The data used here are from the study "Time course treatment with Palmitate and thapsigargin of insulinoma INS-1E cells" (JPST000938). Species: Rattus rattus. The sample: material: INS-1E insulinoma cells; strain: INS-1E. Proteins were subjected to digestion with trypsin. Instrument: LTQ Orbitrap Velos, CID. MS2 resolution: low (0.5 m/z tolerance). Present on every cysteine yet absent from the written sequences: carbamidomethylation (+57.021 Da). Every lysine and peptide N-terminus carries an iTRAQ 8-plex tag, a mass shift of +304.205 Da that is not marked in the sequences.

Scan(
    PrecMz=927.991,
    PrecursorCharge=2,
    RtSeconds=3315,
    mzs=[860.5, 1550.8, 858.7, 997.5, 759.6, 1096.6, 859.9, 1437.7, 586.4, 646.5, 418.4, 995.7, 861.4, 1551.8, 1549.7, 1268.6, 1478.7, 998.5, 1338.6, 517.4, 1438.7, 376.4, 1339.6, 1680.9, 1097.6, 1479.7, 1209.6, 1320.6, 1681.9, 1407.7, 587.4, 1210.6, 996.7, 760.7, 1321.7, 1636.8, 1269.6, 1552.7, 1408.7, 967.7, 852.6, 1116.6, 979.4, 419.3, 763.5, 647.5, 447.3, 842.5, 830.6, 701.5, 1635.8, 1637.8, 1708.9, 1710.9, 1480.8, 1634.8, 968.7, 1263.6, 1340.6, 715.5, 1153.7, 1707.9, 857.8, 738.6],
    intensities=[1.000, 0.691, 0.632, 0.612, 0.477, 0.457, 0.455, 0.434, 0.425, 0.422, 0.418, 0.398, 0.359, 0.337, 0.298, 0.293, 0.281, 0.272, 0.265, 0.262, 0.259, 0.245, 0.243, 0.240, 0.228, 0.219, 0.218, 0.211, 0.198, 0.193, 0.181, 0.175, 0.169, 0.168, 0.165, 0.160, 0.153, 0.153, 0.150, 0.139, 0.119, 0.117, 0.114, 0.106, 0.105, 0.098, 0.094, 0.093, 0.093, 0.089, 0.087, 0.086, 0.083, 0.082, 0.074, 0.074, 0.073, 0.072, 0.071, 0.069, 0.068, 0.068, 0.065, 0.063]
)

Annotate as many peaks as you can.
y6	763.5
y7	860.5
y8	997.5
y9	1096.6
y10	1209.6
y11	1338.6
y12	1437.7
b1	418.4
b2	517.4
b3	646.5
b4	759.6
b5	858.7
b6	995.7
b12	1680.9
y7-H2O	842.5
y8-H2O	979.4
y11-H2O	1320.6
a5	830.6
a6	967.7
b3 isotope	647.5
b4 isotope	760.7
y7 isotope	861.4
b6 isotope	996.7
y8 isotope	998.5
y9 isotope	1097.6
y10 isotope	1210.6
y11 isotope	1339.6
y12 isotope	1438.7
b12 isotope	1681.9

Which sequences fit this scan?
1) LVEIVHPSQEEDR: confident

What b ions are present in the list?
b1, b2, b3, b4, b5, b6 and b12.

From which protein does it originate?
Protein phosphatase 6, regulatory subunit 3 (Ppp6r3, A0ABK0LZ23, Rattus norvegicus), residues 195 to 207.

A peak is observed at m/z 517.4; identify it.
Peak at m/z 517.4, assigned b2: the first 2 residues (LV), charge 1+.

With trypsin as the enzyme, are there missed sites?
No missed cleavages.